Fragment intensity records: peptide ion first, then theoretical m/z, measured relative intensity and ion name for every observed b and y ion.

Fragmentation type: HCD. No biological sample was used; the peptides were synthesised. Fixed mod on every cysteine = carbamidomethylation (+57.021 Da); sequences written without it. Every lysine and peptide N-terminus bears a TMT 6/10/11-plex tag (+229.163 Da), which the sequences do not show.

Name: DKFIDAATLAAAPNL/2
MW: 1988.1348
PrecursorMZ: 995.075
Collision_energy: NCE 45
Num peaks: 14
132.102 69 y1
246.145 517 y2
343.198 551 y3
345.197 413 b1
414.235 34 y4
610.358 999 b7(2+)
660.882 310 b8(2+)
702.455 241 b2
849.523 207 b3
962.608 103 b4
1077.635 517 b5
1148.672 172 b6
1219.709 103 b7
1320.756 34 b8

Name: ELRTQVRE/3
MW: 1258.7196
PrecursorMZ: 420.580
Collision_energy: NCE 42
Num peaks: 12
148.060 90 y1
304.162 100 y2
314.703 140 b3(2+)
359.213 999 b1
365.226 120 b4(2+)
403.230 170 y3
429.256 250 b5(2+)
451.264 230 y7(2+)
472.297 270 b2
478.790 100 b6(2+)
531.289 210 y4
632.336 330 y5

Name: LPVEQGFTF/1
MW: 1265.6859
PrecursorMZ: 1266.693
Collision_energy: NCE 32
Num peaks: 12
267.134 30 y2
343.254 999 b1
440.307 140 b2
539.375 310 b3
599.282 40 y5
668.418 589 b4
728.325 20 y6
796.477 400 b5
853.498 380 b6
924.446 300 y8
1000.567 350 b7
1101.614 200 b8

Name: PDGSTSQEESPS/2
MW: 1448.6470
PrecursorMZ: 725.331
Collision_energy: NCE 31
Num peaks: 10
203.103 999 y2
290.135 260 y3
442.250 120 b2
586.303 60 b4
687.351 200 b5
774.383 180 b6
902.442 400 b7
1031.484 370 b8
1160.527 579 b9
1247.559 989 b10

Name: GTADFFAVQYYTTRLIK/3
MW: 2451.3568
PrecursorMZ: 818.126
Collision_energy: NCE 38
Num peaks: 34
287.192 170 b1
376.276 769 y1
388.239 170 b2
430.300 60 y5(2+)
459.276 140 b3
480.824 60 y6(2+)
489.360 260 y2
562.355 60 y7(2+)
574.303 999 b4
602.444 270 y3
643.887 80 y8(2+)
707.916 160 y9(2+)
721.372 559 b5
757.451 100 y10(2+)
792.969 120 y11(2+)
866.503 120 y12(2+)
868.440 440 b6
925.967 160 b14(2+)
939.477 589 b7
940.038 579 y13(2+)
960.640 110 y6
982.509 60 b15(2+)
997.551 70 y14(2+)
1033.070 100 y15(2+)
1038.546 260 b8
1039.051 110 b16(2+)
1083.594 70 y16(2+)
1123.704 100 y7
1166.604 150 b9
1286.767 110 y8
1329.668 60 b10
1414.826 120 y9
1513.894 60 y10
1584.931 40 y11

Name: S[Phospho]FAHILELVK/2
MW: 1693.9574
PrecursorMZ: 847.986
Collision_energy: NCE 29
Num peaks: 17
376.276 999 y1
397.169 360 b1
475.344 350 y2
588.428 500 y3
615.274 300 b3
717.471 340 y4
752.333 250 b4
830.555 789 y5
865.417 290 b5
943.639 430 y6
978.501 100 b6
1080.698 380 y7
1107.544 100 b7
1151.735 190 y8
1220.628 110 b8
1298.803 220 y9
1319.696 160 b9

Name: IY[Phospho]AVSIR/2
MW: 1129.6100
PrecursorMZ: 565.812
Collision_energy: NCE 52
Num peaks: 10
175.119 999 y1
288.203 100 y2
343.254 480 b1
375.235 150 y3
474.303 70 y4
545.341 70 y5
586.284 519 b2
657.321 390 b3
756.389 70 b4
788.370 20 y6

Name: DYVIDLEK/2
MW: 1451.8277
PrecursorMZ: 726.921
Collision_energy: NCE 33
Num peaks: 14
345.197 899 b1
376.276 689 y1
505.318 270 y2
508.260 619 b2
607.329 809 b3
618.402 999 y3
720.413 360 b4
733.429 509 y4
835.440 799 b5
846.513 390 y5
945.582 160 y6
948.524 110 b6
1077.567 130 b7
1108.645 160 y7

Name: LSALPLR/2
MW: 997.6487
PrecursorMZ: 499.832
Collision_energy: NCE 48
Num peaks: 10
175.119 999 y1
288.203 30 y2
343.254 220 b1
385.256 190 y3
430.286 519 b2
498.340 40 y4
501.323 719 b3
569.377 30 y5
614.407 250 b4
656.409 70 y6